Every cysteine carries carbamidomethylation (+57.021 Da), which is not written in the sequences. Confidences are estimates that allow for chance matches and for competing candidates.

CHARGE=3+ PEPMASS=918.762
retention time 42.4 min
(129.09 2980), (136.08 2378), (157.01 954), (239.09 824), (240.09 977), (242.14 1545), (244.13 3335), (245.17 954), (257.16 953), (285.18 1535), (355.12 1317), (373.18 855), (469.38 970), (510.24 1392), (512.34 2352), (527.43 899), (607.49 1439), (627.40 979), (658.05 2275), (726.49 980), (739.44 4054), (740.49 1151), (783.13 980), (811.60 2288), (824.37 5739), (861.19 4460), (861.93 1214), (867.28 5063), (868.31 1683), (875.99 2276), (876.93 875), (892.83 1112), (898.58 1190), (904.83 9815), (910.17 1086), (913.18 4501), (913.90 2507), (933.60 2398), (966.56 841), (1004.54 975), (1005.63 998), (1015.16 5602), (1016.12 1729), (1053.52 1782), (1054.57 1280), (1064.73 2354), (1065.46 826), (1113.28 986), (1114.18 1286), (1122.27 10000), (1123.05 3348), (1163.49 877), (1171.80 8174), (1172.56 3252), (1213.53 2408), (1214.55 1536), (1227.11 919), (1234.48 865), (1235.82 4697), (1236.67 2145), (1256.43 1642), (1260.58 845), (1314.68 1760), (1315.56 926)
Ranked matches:
1) [+43.0058]-IQKVDVYDEGSYTCSVQTQHEPK | 40%
2) IQK[+43.0058]VDVYDEGSYTCSVQTQHEPK | 30%
Neutral mass: 2753.264 Da
Ion assignments (best match): [(1122.27, "y19²⁺"), (1171.80, "y20²⁺"), (824.37, "y21³⁺"), (1015.16, "y17²⁺"), (867.28, "y7"), (1235.82, "y21²⁺"), (739.44, "y6 or y12²⁺"), (244.13, "y2"), (129.09, "a1 or y1-H2O"), (1213.53, "y10"), (933.60, "y16²⁺"), (136.08, "Y immonium"), (1064.73, "y18²⁺"), (512.34, "b4"), (811.60, "y14²⁺"), (875.99, "y15²⁺"), (658.05, "y11²⁺"), (1053.52, "y9"), (1314.68, "y11"), (868.31, "y7+i"), (1214.55, "y10+i"), (285.18, "b2"), (607.49, "y10²⁺"), (510.24, "y4"), (1114.18, "b19-H2O²⁺"), (1054.57, "y9+i"), (726.49, "b6"), (783.13, "y13²⁺"), (627.40, "b5"), (1004.54, "b8"), (157.01, "b1"), (257.16, "a2"), (1315.56, "y11+i"), (527.43, "y9²⁺"), (373.18, "y3"), (1260.58, "b11-NH3"), (966.56, "y8")]

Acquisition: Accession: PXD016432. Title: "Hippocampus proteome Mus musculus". The sample derives from Mus musculus. Digestion enzyme: trypsin. Run on Orbitrap Fusion ETD, fragmented with HCD. Fragments were measured at unit resolution, so match them within 0.5 m/z.